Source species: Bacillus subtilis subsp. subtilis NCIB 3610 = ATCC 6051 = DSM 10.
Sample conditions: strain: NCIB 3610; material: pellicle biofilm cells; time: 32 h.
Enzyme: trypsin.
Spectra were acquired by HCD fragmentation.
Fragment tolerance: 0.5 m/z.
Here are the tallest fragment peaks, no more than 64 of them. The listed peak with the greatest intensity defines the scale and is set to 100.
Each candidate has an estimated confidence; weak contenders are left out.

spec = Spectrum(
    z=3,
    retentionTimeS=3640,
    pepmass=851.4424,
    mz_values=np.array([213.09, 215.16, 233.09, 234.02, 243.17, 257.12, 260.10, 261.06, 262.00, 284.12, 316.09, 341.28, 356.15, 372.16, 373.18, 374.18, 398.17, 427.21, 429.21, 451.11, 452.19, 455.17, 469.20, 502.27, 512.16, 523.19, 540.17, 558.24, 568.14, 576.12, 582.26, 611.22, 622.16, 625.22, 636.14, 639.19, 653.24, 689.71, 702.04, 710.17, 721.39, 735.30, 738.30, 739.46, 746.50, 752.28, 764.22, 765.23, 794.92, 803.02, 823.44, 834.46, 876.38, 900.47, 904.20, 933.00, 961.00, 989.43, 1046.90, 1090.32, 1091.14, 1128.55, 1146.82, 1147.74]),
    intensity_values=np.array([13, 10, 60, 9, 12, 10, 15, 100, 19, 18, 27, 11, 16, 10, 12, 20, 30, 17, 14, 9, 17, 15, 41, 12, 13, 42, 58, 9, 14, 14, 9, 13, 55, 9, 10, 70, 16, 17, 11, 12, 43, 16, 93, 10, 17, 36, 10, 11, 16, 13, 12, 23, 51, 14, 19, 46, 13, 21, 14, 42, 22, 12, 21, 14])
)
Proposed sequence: MEISDIIYGQHHIDGVLEELIK
Posterior probability: 0.99
Molecular formula: C114H182N28O36S | Calculated monoisotopic mass: 2551.2992 Da | Precursor error: +2.4 ppm | Matched intensity: 40% | Taxon: Bacillus subtilis | Stretches of unproven order: M1-E2, G9-Q10, I13-D14, G15-E18
Marked peaks: a2 233.09, b2-H2O or y2-NH3 243.17, y2 260.10, b2 261.06, b3-H2O or y3-NH3 356.15, y3 373.18, b3 374.18, y4 502.27, b5-H2O 558.24, b5 576.12, y16+++ 622.16, y12++ 702.04, y14++ 794.92, b21+++ 803.02, y15++ 876.38, y8 900.47, y16++ 933.00, y17++ 989.43, y18++ 1046.90, y19++ 1090.32, y10 1128.55, y20++ 1146.82